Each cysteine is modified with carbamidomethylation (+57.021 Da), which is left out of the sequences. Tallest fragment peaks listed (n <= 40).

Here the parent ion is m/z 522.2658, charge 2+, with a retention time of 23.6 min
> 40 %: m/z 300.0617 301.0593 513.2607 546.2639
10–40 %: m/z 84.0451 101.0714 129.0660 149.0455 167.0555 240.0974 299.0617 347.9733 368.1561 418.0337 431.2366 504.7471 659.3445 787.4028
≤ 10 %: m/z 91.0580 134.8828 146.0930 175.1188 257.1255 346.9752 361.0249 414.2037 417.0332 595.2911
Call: QQQLDQQR
ID confidence: 99%
Other candidates: n/a
Calculated mass: 1042.5156 Da | Precursor error: +1.4 ppm | Matched intensity: 54% | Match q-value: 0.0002 | Observed mass: 1042.517 Da
Peak labels:
ion	m/z
y(1)+	175.12
y(3)+	431.24
y(4)+	546.26
y(5)+	659.34
y(6)+	787.40
b(2)+	257.13
y(3)-NH3+	414.20
b(2)-NH3+	240.10
b(3)-NH3+	368.16
b(5)-H2O+	595.29
a(1)+	101.07
prec-H2O++	513.26
imm. Q-NH3	84.05

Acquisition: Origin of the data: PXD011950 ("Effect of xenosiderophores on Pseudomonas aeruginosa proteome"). Species sampled: Pseudomonas aeruginosa PAO1. Sample conditions: strain: PAO1; material: cell lysate; medium: iron-starvation medium. enzyme=trypsin. Data acquired on Q Exactive.